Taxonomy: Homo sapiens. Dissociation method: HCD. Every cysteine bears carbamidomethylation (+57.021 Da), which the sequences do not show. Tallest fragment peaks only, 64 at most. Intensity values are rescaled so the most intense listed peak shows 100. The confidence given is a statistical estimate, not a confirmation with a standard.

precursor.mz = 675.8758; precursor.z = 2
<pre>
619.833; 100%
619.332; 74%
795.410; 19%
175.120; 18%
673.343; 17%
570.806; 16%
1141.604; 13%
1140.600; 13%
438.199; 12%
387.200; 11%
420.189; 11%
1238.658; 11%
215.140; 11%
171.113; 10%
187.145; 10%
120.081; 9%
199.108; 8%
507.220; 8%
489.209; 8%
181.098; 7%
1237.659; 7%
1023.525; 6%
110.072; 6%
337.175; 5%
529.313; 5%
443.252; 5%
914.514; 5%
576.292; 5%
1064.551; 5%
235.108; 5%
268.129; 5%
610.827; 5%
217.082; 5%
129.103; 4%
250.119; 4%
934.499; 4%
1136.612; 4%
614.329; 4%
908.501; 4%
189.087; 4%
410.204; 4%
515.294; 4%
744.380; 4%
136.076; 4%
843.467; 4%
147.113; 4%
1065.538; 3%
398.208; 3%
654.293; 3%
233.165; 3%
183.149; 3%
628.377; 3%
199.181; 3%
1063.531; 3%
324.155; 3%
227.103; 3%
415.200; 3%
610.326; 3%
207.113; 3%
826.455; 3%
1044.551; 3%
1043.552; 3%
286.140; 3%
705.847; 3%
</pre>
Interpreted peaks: y1 175.120 | a2 183.149 | internal PPE 324.155 | y3 387.200 | y4 515.294 | y10 2+ 570.806 | y11-H2O 2+ 610.326 | y11 2+ 619.332 | y11 2+ 13C 619.833 | y5 628.377 | y7 843.467 | y8 914.514 | y9 1043.552 | y9 13C 1044.551 | y10 1140.600 | y10 13C 1141.604 | y11 1237.659
Peptide call: LPPEASQLKPDR
How sure: very strong
Mods: none
Formula: C59H99N17O19
Theoretical neutral mass: 1349.7303 Da
Precursor error: +5.0 ppm
Intensity explained: 50%
Protein: Heterogeneous nuclear ribonucleoprotein U-like protein 1 (HNRNPUL1, Q9BUJ2)
Position in protein: 154-165
Residues the ladder does not order: S6-Q7, P10-D11